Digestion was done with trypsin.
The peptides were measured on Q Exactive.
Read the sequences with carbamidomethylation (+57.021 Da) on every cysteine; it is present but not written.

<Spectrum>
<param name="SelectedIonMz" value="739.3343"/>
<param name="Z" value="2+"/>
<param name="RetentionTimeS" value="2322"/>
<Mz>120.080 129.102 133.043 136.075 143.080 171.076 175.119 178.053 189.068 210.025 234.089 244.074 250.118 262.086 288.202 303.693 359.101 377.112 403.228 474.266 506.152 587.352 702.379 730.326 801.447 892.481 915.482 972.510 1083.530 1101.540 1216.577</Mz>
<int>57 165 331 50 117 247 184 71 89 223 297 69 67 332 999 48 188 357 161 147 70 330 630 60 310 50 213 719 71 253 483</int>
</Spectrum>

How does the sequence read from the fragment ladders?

The precursor has m/z 739.3343 and charge 2+, which gives a neutral mass of 1476.654 Da.

y series | from C-terminus | start H2O + H+ (19.018):
y1 175.119: +156.101 = R
y2 288.202: +113.083 = L/I
y3 403.228: +115.026 = D
y4 474.266: +71.038 = A
y5 587.352: +113.086 = L/I
y6 702.379: +115.027 = D
y7 801.447: +99.068 = V
y8 915.482: +114.035 = N
y9 972.510: +57.028 = G
y10 1101.540: +129.030 = E
y11 1216.577: +115.037 = D
From the last y ion up to MH+: 261.08 = a gap consistent with C(+57.02) + T, or M(+15.99) + N

From the N-terminus, the b series, with one proton (1.007) as its origin:
b2 262.086: +261.079 = a gap consistent with C(+57.02) + T, or M(+15.99) + N
b3 377.112: +115.026 = D
b4 506.152: +129.040 = E

From these steps alone: <261.079>DEGNVDLADLR. L is written for L/I.

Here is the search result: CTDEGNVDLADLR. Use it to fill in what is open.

261.079 Da is C(cam)T, whose residues add up to 261.078.
Whole peptide: calculated 1476.651 Da, measured 1476.654.

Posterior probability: 99%
Peak assignments:
y1 +R	175.12
y2 +L	288.20
y3 +D	403.23
y4 +A	474.27
y5 +L	587.35
y6 +D	702.38
y7 +V	801.45
y8 +N	915.48
y9 +G	972.51
y10 +E	1101.54
y11 +D	1216.58
b2 +CT	262.09
b3 +D	377.11
b4 +E	506.15
y10-H2O	1083.53
b2-H2O	244.07
b3-H2O	359.10
a1	133.04
a2	234.09
p-H2O++	730.33